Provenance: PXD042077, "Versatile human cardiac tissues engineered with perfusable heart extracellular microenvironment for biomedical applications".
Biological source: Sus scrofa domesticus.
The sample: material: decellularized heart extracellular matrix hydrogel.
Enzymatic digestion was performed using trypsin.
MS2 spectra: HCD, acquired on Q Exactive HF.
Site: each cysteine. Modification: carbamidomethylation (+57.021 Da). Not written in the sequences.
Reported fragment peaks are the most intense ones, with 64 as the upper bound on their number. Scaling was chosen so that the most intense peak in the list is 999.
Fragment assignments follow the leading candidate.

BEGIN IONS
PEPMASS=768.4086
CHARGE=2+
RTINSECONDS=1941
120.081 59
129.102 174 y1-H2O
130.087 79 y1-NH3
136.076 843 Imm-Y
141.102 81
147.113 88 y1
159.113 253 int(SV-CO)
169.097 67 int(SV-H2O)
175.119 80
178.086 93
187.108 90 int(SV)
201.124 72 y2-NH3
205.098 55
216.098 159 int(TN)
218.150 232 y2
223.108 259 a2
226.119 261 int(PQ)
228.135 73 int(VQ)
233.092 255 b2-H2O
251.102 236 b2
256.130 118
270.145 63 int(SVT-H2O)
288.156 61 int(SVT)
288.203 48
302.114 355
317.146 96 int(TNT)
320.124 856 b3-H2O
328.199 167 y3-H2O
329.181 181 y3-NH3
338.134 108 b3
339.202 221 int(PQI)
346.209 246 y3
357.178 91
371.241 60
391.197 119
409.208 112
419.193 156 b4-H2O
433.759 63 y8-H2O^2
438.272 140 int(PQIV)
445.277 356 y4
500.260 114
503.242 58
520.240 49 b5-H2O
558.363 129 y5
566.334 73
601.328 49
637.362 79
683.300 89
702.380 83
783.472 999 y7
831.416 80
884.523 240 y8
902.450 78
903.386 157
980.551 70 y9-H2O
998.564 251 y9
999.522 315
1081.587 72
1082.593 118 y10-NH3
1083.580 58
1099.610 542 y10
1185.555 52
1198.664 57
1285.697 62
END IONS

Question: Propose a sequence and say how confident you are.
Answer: YSSVTNTPQIVQAK
Probability correct: 99%

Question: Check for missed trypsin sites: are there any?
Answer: None were missed.